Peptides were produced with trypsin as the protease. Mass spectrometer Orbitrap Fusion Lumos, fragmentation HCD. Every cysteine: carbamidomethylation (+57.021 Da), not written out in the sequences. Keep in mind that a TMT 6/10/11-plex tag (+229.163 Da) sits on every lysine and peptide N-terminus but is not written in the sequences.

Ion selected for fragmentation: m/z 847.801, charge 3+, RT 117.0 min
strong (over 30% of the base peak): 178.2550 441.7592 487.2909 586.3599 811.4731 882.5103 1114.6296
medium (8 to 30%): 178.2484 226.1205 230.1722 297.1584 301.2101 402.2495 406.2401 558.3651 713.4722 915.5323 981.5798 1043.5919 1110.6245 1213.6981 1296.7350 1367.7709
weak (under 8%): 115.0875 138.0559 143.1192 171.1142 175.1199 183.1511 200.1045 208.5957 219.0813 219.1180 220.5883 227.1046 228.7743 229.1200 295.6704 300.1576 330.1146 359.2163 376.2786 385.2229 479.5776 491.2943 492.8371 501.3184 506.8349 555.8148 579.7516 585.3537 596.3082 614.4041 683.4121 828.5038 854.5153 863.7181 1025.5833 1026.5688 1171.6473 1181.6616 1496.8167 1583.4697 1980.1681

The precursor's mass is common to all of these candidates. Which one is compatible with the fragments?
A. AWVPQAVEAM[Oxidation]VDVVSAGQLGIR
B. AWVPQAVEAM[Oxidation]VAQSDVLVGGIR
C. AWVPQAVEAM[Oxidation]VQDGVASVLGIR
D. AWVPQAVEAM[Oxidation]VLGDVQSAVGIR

Selected: B, AWVPQAVEAM[Oxidation]VAQSDVLVGGIR. b and y ions matched in the spectrum: 12 for A, 19 for B, 12 for C and 12 for D.

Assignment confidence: secure
Ion assignments: int(AV-CO) at 143.12, int(AV) at 171.11, y1 at 175.12, int(QA) at 200.10, int(AM[Oxidation]) at 219.08, int(PQ) at 226.12, int(VE) at 229.12, tag ion at 230.17, int(PQA) at 297.16, int(AVE) at 300.16, b1 at 301.21, y4-NH3 at 385.22, y4 at 402.25, y8-NH3 2+ at 406.24, b2 at 487.29, y5 at 501.32, a3 at 558.37, b3 at 586.36, int(PQAVEA) at 596.31, y6 at 614.40, b4 at 683.41, y7 at 713.47, b5 at 811.47, y8 at 828.50, a6 at 854.52, b6 at 882.51, y9 at 915.53, b7 at 981.58, y10-H2O at 1025.58, y10-NH3 at 1026.57, y10 at 1043.59, b8 at 1110.62, y11 at 1114.63, b9 at 1181.66, y12 at 1213.70, y13-CH4SO at 1296.74, y14-CH4SO at 1367.77, y15-CH4SO at 1496.82